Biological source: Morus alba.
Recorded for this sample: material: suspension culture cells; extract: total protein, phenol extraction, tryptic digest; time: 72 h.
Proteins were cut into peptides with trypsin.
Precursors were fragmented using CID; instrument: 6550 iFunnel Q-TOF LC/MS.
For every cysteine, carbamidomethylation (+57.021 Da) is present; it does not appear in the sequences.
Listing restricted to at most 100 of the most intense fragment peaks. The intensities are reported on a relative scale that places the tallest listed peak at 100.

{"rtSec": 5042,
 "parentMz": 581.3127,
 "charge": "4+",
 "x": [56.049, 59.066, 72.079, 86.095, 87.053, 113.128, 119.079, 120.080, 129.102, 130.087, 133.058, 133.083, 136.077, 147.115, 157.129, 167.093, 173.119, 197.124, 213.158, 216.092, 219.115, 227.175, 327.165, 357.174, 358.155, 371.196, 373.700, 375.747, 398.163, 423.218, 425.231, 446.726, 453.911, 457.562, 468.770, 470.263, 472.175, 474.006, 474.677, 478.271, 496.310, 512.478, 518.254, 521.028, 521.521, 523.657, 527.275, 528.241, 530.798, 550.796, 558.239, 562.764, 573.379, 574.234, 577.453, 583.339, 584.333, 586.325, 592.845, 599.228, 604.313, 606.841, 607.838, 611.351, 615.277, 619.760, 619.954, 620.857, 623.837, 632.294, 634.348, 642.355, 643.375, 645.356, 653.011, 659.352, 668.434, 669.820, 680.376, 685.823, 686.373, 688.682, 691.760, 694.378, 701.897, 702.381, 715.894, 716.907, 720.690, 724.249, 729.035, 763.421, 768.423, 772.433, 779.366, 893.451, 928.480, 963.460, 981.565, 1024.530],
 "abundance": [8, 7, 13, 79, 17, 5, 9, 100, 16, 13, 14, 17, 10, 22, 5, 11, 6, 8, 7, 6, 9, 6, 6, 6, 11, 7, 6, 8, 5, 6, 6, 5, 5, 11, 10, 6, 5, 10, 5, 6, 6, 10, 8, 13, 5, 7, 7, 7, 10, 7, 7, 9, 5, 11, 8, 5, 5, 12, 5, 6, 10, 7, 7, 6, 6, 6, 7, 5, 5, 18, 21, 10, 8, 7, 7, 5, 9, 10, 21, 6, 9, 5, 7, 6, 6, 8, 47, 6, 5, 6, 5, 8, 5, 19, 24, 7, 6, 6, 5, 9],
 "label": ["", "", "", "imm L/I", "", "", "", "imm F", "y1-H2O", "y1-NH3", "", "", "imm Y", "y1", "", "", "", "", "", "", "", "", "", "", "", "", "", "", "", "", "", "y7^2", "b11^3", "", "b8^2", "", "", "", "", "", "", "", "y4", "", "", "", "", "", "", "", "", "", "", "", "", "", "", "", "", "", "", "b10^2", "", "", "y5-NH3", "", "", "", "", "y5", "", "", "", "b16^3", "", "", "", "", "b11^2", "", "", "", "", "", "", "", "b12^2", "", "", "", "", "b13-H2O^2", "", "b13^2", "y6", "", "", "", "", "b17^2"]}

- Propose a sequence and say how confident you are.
  RPNKPIETYLFALFNENQK
Reliability: 0.99
Competing matches: nothing close

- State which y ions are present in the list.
  y1, y4, y5, y6 and y7.

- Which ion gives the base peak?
  The signal at m/z 120.080 is annotated imm F: the immonium ion of phenylalanine.

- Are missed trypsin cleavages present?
  There are none.

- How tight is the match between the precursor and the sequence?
  The calculated m/z equals 581.3115; accordingly, the error equals +2.1 ppm.